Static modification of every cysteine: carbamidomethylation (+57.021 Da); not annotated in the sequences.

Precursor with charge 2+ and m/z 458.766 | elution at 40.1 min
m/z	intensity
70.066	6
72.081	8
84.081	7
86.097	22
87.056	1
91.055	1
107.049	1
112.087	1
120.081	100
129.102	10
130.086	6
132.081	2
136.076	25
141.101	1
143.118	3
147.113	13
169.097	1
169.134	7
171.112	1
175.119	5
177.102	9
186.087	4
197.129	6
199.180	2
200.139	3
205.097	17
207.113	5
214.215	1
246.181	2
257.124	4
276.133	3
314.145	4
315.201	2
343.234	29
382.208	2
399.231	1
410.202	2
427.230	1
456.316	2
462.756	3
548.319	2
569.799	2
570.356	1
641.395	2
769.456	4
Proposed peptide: FGAANLPVK
Confidence: confident
Modifications: none; Molecular formula: C43H69N11O11; Matched intensity: 80%; Protein match: Phosphoenolpyruvate carboxylase (SAMN04488557_3110, A0A1I7NRU6); Residues: 581-589; Residues the ladder does not order: none
Ions assigned:
- 70.066: imm. P
- 72.081: imm. V
- 84.081: imm. K-NH3
- 86.097: imm. L/I
- 87.056: imm. N
- 120.081: imm. F
- 129.102: y1-H2O
- 130.086: y1-NH3
- 147.113: y1
- 169.134: internal-PV-CO
- 177.102: a2
- 186.087: internal-AN
- 197.129: internal-PV
- 205.097: b2
- 246.181: y2
- 257.124: internal-AAN
- 276.133: b3
- 314.145: internal-GAAN
- 343.234: y3
- 456.316: y4
- 570.356: y5
- 641.395: y6
- 769.456: y8

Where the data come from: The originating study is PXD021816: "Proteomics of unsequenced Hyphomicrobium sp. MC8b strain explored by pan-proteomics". The sample material stems from Hyphomicrobium sp. MC8b. Sample details: strain: MC8b; material: cells; medium: mineral minimal medium; time: exponential phase; genome: PRJEB40967. The proteins underwent trypsin digestion. MS/MS acquired on Q Exactive HF.